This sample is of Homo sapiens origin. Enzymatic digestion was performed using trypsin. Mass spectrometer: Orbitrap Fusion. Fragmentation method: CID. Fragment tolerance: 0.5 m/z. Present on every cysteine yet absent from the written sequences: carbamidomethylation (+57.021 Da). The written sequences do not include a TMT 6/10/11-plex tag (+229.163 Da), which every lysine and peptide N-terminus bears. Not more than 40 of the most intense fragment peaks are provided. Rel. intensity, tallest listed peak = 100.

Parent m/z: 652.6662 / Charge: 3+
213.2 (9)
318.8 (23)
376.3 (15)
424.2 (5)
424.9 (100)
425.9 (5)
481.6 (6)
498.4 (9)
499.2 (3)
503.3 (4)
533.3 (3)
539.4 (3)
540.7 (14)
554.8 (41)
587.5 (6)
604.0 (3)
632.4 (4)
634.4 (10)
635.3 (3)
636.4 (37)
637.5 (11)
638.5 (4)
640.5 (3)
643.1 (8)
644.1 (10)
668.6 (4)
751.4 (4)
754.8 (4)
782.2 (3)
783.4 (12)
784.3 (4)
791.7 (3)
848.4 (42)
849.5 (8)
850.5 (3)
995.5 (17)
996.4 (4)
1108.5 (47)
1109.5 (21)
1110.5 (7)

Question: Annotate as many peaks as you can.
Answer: 318.8 [y(3)²⁺], 376.3 [y(1)], 424.9 [y(5)²⁺], 481.6 [y(6)²⁺], 498.4 [b(6)²⁺], 539.4 [y(2)], 554.8 [b(7)²⁺], 587.5 [y(8)²⁺], 636.4 [y(3)], 637.5 [y(3) M+1], 751.4 [y(4)], 783.4 [b(4)], 784.3 [b(4) M+1], 848.4 [y(5)], 849.5 [y(5) M+1], 995.5 [b(6)], 996.4 [b(6) M+1], 1108.5 [b(7)], 1109.5 [b(7) M+1]

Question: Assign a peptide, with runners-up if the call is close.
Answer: ETCYPDIPDPYK [firm]